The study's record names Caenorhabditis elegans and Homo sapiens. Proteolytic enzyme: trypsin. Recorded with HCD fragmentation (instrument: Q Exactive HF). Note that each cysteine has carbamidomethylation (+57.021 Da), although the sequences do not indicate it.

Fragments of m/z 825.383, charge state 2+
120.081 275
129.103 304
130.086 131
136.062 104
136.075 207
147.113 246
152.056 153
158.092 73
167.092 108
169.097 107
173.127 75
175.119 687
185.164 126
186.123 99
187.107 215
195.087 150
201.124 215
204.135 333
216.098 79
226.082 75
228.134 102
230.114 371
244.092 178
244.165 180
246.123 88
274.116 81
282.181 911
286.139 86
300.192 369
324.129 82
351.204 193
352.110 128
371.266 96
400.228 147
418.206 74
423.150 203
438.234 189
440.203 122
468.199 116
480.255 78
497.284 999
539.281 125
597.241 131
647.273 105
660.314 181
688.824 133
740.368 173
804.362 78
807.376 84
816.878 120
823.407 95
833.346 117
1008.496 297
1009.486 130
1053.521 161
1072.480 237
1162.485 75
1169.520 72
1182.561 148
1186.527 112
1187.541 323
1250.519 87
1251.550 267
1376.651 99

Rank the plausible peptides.
SWGHEGNTELTSFGK 0.99

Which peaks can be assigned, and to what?
204.135 [y2], 129.103 [y1-H2O], 120.081 [imm(F)], 147.113 [y1], 187.107 [y2-NH3], 351.204 [y3], 438.234 [y4], 660.314 [y12++], 1053.521 [y10], 1182.561 [y11], 688.824 [y13++], 130.086 [y1-NH3], 597.241 [b5], 539.281 [y5], 440.203 [a4], 468.199 [b4], 1376.651 [y13], 186.123 [y2-H2O], 246.123 [a2], 324.129 [internal GHE], 274.116 [b2]